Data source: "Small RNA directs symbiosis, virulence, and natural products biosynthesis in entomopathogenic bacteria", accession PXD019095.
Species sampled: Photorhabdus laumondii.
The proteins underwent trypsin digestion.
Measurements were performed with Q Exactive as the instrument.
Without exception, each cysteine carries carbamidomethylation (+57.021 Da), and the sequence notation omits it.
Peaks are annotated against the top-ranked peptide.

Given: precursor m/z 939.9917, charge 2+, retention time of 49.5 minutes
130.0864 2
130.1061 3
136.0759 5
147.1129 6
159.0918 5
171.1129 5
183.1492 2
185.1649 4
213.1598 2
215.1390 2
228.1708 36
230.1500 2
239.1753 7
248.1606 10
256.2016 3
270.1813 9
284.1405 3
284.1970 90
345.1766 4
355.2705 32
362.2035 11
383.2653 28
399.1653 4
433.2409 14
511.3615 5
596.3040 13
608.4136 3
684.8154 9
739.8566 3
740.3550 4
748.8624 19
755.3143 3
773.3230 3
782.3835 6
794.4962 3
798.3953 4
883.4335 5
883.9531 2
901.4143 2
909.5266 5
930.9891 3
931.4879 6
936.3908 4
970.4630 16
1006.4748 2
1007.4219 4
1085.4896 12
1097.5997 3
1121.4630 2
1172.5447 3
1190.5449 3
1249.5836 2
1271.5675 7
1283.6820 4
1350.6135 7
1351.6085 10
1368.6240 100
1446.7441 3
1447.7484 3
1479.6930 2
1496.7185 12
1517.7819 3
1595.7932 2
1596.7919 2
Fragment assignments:
y1 +K 147.1129
y2 +T 248.1606
y3 +N 362.2035
y4 +A 433.2409
y5 +Y 596.3040
y6 +W 782.3835
y7 +T 883.4335
y8 +S 970.4630
y9 +N[Deamidated] 1085.4896
y10 +W 1271.5675
y11 +P 1368.6240
y11(2+) 684.8154
y12 +K 1496.7185
y12(2+) 748.8624
y13 +V 1595.7932
y13(2+) 798.3953
b2 +LG 171.1129
b3 +I 284.1970
b4 +V 383.2653
b5 +K 511.3615
b6 +P 608.4136
b7 +W 794.4962
b8 +N[Deamidated] 909.5266
b10 +ST 1097.5997
b11 +W 1283.6820
b12 +Y 1446.7441
b13 +A 1517.7819
y1-NH3 130.0864
y2-H2O 230.1500
y3-NH3 345.1766
y11-H2O 1350.6135
y11-NH3 1351.6085
y12-NH3 1479.6930
y12-H2O(2+) 739.8566
y12-NH3(2+) 740.3550
a3 256.2016
a4 355.2705
parent-H2O(2+) 930.9891
internal-IV-CO 185.1649
internal-IV 213.1598
internal-VK 228.1708
internal-GIV 270.1813
internal-PW 284.1405
internal-PWN[Deamidated] 399.1653
internal-PWN[Deamidated]STW 773.3230
Imm-Y 136.0759
Imm-W 159.0918
parent-H2O(2+) iso1 931.4879
b12 iso1 1447.7484
y13 iso1 1596.7919
Assignment: LGIVKPWN[Deamidated]STWYANTK 99%
Modifications: deamidation on N8
Formula: C89H131N21O24
Theoretical neutral mass: 1877.9676 Da
Error: +0.7 ppm
Share of listed intensity explained: 93%
Backbone bonds with an ion: 14 of 15
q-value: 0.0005
Protein: Small ribosomal subunit protein uS3 (rpsC, Q7MYF7)
Taxon: Photorhabdus laumondii
Order not fixed by the main ion series: L1-G2